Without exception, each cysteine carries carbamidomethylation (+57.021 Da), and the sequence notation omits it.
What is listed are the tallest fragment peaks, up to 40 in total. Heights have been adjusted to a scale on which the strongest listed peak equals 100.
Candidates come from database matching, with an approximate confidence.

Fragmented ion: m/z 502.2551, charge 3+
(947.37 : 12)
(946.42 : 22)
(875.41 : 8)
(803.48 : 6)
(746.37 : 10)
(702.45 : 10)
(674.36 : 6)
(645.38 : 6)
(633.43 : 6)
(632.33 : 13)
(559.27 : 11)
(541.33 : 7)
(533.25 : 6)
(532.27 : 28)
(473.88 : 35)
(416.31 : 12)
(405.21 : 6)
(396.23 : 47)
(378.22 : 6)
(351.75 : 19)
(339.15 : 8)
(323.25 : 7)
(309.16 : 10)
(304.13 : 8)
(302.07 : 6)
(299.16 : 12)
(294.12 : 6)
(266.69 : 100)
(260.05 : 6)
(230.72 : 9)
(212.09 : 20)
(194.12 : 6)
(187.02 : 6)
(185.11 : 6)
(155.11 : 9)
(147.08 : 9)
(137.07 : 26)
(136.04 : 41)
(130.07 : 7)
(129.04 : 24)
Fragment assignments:
  136.04 immonium Y
  155.11 y1
  194.12 y2-H2O
  212.09 y2
  266.69 b4(2+)
  299.16 y3
  304.13 b2
  323.25 b5(2+)
  351.75 b6(2+)
  378.22 y4-H2O
  396.23 y4
  416.31 b7(2+)
  473.88 b8(2+)
  532.27 b4
  533.25 b4+i
  541.33 y5-H2O
  559.27 y5
  645.38 b5
  674.36 y6
  702.45 b6
  803.48 y7
  946.42 b8
  947.37 b8+i
Peptide candidates:
* HR(+10.01)LDLGEDYPSGK(+8.01) [0.99]
Modifications: a heavy SILAC label on R2 and a heavy SILAC label on K13 | Bonds covered: 10 of 12 | Organism: Homo sapiens

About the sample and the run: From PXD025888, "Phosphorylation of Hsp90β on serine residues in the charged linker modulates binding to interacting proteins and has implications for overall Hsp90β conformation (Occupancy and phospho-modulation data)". Sample from Homo sapiens. Instrument used: Orbitrap Fusion. Fragment m/z values are accurate only to about 0.5.